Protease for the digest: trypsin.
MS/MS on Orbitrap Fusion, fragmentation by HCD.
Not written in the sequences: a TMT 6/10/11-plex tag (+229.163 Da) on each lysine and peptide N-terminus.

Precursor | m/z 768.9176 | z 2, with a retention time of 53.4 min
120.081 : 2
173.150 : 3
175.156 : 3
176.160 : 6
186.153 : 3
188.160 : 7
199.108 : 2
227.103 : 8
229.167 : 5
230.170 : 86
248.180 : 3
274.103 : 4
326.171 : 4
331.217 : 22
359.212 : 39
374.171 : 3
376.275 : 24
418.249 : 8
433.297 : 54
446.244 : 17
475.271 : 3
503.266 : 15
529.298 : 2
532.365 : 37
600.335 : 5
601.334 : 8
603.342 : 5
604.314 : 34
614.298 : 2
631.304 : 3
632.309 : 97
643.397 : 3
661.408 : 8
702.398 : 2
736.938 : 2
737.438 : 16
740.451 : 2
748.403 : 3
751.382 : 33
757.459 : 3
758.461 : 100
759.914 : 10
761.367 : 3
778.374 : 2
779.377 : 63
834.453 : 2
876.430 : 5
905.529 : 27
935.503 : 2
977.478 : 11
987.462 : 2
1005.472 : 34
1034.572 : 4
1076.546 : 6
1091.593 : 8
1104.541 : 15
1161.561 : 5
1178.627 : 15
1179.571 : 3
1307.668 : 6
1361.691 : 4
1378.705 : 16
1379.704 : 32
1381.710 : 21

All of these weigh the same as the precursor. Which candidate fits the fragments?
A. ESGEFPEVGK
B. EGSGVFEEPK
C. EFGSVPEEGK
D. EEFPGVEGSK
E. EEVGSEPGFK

A

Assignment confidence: secure
Marked peaks: 120.081 Imm-F; 199.108 int PE-CO; 227.103 int PE; 230.170 cleaved tag; 274.103 int SGE; 326.171 int PEV; 331.217 a1+; 359.212 b1+; 374.171 int EFP; 376.275 y1+; 418.249 a2+; 433.297 y2+; 446.244 b2+; 475.271 a3+; 503.266 b3+; 532.365 y3+; 604.314 a4+; 614.298 b4-H2O+; 632.309 b4+; 643.397 y4-H2O+; 661.408 y4+; 740.451 y5-H2O+; 751.382 a5+; 758.461 y5+; 759.914 p-H2O++; 761.367 b5-H2O+; 779.377 b5+; 876.430 b6+; 905.529 y6+; 977.478 a7+; 987.462 b7-H2O+; 1005.472 b7+; 1034.572 y7+; 1076.546 a8+; 1091.593 y8+; 1104.541 b8+; 1161.561 b9+; 1178.627 y9+